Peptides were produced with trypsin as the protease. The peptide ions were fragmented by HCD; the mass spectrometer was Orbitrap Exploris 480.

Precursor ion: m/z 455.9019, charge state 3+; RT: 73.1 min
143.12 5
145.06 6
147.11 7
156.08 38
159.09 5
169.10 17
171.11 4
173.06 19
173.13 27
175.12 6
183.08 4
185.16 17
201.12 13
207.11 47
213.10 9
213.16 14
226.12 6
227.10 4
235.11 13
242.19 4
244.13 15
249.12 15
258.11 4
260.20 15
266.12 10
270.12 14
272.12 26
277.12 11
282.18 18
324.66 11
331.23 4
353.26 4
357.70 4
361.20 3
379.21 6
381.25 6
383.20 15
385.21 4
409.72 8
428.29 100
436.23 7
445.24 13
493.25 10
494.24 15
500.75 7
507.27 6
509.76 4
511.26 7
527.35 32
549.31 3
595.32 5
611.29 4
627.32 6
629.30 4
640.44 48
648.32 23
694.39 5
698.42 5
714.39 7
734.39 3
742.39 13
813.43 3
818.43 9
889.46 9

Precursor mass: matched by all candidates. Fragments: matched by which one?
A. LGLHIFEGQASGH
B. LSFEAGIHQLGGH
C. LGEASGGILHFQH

The peptide is LSFEAGIHQLGGH (B). How many b and y ions match? 3 for A, 13 for B and 2 for C.

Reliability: near certain
Peak identities: [(156.08, "y1+"), (173.13, "a2+"), (201.12, "b2+"), (213.10, "y2+"), (258.11, "EAG internal"), (270.12, "y3+"), (324.66, "y6++"), (379.21, "IHQ internal"), (383.20, "y4+"), (409.72, "y8++"), (436.23, "GIHQ internal"), (445.24, "y9++"), (494.24, "y5-NH3+"), (500.75, "y10-H2O++"), (509.76, "y10++"), (511.26, "y5+"), (648.32, "y6+"), (818.43, "y8+"), (889.46, "y9+")]